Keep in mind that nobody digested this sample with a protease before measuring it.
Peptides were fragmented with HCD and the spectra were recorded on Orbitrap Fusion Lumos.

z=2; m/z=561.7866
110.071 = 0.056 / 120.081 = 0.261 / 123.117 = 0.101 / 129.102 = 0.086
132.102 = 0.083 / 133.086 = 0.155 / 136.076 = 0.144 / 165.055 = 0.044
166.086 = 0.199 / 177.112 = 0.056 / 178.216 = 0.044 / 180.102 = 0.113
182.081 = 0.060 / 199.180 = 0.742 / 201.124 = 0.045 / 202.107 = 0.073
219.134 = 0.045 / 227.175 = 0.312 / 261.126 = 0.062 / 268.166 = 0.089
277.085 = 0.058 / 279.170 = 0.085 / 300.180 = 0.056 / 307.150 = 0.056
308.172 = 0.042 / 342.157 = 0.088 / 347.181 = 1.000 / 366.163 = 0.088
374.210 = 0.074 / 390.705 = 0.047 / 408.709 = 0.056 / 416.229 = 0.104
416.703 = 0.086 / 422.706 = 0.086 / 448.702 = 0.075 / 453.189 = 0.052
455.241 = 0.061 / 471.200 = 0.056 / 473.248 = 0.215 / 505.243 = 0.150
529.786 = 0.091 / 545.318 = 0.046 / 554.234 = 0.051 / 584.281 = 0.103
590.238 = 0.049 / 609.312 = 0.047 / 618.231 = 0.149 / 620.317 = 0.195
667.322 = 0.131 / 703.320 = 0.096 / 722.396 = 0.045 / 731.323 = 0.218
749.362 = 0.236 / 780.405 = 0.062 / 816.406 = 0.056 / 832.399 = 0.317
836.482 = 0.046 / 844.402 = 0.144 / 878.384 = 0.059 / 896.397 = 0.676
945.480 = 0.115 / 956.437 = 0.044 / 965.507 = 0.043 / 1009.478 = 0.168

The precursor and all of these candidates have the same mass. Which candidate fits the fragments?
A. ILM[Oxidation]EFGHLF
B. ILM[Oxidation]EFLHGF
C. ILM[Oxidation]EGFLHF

A, which is ILM[Oxidation]EFGHLF. Matched b and y ions stand at 14 for A, 10 for B and 10 for C.

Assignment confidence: 99%
What each peak is:
ion	m/z
imm H	110.071
imm F	120.081
y1	166.086
a2	199.180
b2	227.175
internal-LM[Oxidation]	261.126
internal-M[Oxidation]E	277.085
y2	279.170
internal-GHL	308.172
internal-FGH	342.157
b3	374.210
y3	416.229
y7-CH4SO++	416.703
b7++	422.706
y7++	448.702
y4-H2O	455.241
internal-EFGH	471.200
y4	473.248
y8++	505.243
prec-CH4SO++	529.786
y5	620.317
y6	749.362
b7-CH4SO	780.405
a7	816.406
y7-CH4SO	832.399
b7	844.402
y7-H2O	878.384
y7	896.397
y8-CH4SO	945.480
y8	1009.478